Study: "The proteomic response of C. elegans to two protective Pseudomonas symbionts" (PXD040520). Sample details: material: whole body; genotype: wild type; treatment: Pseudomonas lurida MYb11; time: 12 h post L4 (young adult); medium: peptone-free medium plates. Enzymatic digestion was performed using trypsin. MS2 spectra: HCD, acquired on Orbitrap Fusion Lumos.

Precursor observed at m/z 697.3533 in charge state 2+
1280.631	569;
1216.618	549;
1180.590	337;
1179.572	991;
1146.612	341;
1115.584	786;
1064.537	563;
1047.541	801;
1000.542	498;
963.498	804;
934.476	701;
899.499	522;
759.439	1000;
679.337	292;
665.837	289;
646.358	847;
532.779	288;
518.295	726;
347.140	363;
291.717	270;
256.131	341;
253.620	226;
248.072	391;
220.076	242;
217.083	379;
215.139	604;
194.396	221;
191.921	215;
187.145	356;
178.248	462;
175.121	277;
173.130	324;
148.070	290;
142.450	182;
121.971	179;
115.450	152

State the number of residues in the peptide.
The peptide is 12 residues long.

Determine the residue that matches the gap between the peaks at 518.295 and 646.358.
Here the gap is 128.063, a match for glutamine (Q) with its residue mass of 128.059.

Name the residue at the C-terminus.
R, that is, arginine.

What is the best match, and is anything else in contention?
ITDTGM(+15.99)LQTIER (secure, 99%)

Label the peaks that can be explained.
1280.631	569 [y11];
1216.618	549 [y11-CH4SO];
1180.590	337 [?];
1179.572	991 [y10];
1146.612	341 [?];
1115.584	786 [?];
1064.537	563 [y9];
1047.541	801 [?];
1000.542	498 [y9-CH4SO];
963.498	804 [y8];
934.476	701 [?];
899.499	522 [y8-CH4SO];
759.439	1000 [y6];
679.337	292 [?];
665.837	289 [?];
646.358	847 [y5];
532.779	288 [y9^2];
518.295	726 [y4];
347.140	363 [?];
291.717	270 [?];
256.131	341 [?];
253.620	226 [?];
248.072	391 [?];
220.076	242 [?];
217.083	379 [int(TD)];
215.139	604 [b2];
194.396	221 [?];
191.921	215 [?];
187.145	356 [a2];
178.248	462 [?];
175.121	277 [y1];
173.130	324 [?];
148.070	290 [?];
142.450	182 [?];
121.971	179 [?];
115.450	152 [?]

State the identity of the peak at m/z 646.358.
The ion at m/z 646.358 is y5, corresponding to the last 5 residues (QTIER), charge 1+.